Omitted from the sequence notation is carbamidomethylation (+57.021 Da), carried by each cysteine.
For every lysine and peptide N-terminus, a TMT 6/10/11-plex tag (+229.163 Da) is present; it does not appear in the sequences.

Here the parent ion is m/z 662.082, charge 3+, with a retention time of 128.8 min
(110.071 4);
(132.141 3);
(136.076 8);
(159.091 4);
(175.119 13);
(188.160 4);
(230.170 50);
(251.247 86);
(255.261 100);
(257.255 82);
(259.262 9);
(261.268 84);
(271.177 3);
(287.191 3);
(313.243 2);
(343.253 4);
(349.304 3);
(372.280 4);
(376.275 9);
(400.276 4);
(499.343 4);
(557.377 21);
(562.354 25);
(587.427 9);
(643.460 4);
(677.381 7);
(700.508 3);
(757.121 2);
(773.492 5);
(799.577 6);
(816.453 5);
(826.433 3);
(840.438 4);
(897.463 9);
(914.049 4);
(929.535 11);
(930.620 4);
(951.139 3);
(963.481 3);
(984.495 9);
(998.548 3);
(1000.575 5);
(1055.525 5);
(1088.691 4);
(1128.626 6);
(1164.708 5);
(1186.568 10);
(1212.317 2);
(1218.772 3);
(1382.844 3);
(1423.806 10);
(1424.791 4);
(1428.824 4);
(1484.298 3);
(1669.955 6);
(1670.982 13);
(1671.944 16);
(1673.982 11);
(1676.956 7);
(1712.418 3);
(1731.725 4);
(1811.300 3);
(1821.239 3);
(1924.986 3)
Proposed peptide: GIVKQALSGDAVVIR (prob. 90%)
Modifications: only the fixed ones
Backbone bonds with an ion: 9 of 14
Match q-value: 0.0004
Protein match: Staphylococcal nuclease domain-containing protein 1 (MGAL_10B092222A, A0A8B6CGD1)
Protein positions: 73-87
Organism: Mytilus galloprovincialis
Stretches of unproven order: S8-D10, A11-I14
Peak assignments: y1 175.119 | cleaved tag 230.170 | y2-NH3 271.177 | b1 287.191 | a2 372.280 | b2 400.276 | b3 499.343 | y5 557.377 | y8 816.453 | y9 929.535 | y10 1000.575 | y11 1128.626

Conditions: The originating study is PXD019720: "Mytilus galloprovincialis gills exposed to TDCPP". The sample was obtained from Mytilus galloprovincialis. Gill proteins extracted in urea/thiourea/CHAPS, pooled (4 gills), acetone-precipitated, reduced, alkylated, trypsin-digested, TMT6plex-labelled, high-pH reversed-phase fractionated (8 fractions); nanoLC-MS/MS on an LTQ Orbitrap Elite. The digesting enzyme was trypsin. Recorded on LTQ Orbitrap Elite.